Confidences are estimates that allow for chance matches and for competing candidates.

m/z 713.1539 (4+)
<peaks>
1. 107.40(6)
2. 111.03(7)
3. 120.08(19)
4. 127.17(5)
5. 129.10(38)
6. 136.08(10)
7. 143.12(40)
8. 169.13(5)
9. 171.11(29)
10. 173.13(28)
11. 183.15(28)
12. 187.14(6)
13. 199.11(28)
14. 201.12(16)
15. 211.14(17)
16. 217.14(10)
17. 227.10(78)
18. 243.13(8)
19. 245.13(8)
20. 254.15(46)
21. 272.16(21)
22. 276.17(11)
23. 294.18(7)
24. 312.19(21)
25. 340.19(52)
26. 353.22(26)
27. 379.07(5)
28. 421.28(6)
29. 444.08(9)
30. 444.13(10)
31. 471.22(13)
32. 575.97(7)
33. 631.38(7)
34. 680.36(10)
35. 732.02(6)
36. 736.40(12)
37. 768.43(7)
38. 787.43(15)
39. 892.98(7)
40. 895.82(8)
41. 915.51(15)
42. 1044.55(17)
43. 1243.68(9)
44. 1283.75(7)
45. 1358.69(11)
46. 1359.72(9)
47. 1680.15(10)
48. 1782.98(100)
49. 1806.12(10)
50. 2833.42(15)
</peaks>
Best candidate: GITVLPEIMIPLTIDAKEFHILETR
Posterior probability: 90%
Mods: none
Chemical formula: C131H217N31O37S
Intensity explained: 76%
Bonds covered: 11 of 24
Annotation: imm(F) 120.08, a2 143.12, b2 171.11, int TV-CO 173.13, int LP-CO 183.15, int PE-CO 199.11, int TV 201.12, int LP 211.14, int IM-CO 217.14, int PE 227.10, int EI 243.13, int IM 245.13, b3-H2O 254.15, b3 272.16, y2 276.17, int PLT-H2O 294.18, int PLT 312.19, int LPE 340.19, b4-H2O 353.22, int PEIM 471.22, y5 631.38, y12++ 736.40, y6 768.43, y7 915.51, y8 1044.55, y10 1243.68, y11 1358.69, y15 1782.98

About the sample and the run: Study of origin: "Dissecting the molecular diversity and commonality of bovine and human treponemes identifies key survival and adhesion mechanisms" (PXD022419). Sample details: material: cell pellet. The enzyme used for digestion was trypsin. The instrument was Q Exactive.